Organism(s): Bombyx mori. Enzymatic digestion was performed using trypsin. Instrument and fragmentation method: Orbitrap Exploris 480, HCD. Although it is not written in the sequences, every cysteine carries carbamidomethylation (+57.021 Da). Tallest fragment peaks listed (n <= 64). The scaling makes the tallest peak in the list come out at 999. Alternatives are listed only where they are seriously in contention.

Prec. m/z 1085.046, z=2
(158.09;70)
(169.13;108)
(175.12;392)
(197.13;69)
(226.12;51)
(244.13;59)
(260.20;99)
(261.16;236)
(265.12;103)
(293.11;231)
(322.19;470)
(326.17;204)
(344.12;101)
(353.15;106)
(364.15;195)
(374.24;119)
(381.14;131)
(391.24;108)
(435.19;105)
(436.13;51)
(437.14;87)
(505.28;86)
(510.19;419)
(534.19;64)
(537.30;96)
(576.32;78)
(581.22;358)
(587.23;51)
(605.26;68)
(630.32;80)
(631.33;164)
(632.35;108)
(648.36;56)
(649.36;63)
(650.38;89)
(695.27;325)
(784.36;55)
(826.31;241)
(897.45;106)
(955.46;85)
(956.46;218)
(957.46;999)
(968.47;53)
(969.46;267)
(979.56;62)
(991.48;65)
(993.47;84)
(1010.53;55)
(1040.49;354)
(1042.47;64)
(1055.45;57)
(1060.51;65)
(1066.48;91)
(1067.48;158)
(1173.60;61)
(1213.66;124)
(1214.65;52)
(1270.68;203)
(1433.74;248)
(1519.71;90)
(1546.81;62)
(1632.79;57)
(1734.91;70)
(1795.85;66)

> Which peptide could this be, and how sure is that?
YEAASTIYGPHTLDIYLNK
Conf.: 0.99

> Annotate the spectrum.
| m/z | ion |
|---|---|
| 244.13 | y2-NH3 |
| 261.16 | y2 |
| 265.12 | a2 |
| 293.11 | b2 |
| 364.15 | b3 |
| 374.24 | y3 |
| 435.19 | b4 |
| 537.30 | y4 |
| 605.26 | b6-H2O |
| 650.38 | y5 |
| 979.56 | y8 |
| 1213.66 | y10 |
| 1270.68 | y11 |
| 1433.74 | y12 |
| 1519.71 | b14 |
| 1546.81 | y13 |
| 1632.79 | b15 |
| 1734.91 | y15 |
| 1795.85 | b16 |

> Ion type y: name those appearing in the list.
y2, y3, y4, y5, y8, y10, y11, y12, y13 and y15.

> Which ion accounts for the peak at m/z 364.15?
m/z 364.15: b3, the first 3 residues (YEA), charge 1+.

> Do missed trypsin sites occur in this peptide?
No, none.